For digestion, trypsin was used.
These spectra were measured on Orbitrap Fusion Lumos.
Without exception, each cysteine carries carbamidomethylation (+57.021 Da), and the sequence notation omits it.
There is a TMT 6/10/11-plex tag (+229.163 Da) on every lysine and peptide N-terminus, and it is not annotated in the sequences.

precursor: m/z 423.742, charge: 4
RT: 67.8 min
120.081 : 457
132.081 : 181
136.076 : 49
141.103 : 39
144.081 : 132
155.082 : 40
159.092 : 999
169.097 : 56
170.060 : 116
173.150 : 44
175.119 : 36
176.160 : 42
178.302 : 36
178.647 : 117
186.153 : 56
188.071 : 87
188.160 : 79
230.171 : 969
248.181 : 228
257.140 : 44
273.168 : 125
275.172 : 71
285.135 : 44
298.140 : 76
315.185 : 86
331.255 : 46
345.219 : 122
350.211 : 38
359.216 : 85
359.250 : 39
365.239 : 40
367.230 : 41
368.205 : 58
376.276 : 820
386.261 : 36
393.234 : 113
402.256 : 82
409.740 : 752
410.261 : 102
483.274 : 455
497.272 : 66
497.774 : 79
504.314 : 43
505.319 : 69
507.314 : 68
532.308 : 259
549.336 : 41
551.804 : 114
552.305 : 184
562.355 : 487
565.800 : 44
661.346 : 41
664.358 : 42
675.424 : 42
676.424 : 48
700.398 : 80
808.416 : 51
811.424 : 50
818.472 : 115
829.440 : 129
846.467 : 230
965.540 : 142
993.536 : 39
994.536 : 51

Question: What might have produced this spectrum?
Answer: YRPAEFHWK (confidence 99%)

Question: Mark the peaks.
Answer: {"imm W": 159.092, "tag ion": 230.171, "y1": 376.276, "y2": 562.355, "imm F": 120.081, "b2-17": 532.308, "b5": 846.467, "a6": 965.540, "b5-17": 829.440, "y2-17^2": 273.168, "a5": 818.472, "b1": 393.234, "b3-17^2": 315.185, "b4^2": 359.216, "b4-17": 700.398, "b6^2+i": 497.774, "int PAE": 298.140, "b2^2": 275.172, "b6^2": 497.272, "int PA": 169.097, "imm Y": 136.076, "int FH": 285.135, "int FH-28": 257.140, "b7^2": 565.800, "b2": 549.336, "a1": 365.239, "y1-17": 359.250, "int PA-28": 141.103, "b6": 993.536, "y3^2": 350.211}

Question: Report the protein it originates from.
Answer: Calsyntenin-1 (Clstn1, Q9EPL2), residues 441 to 449.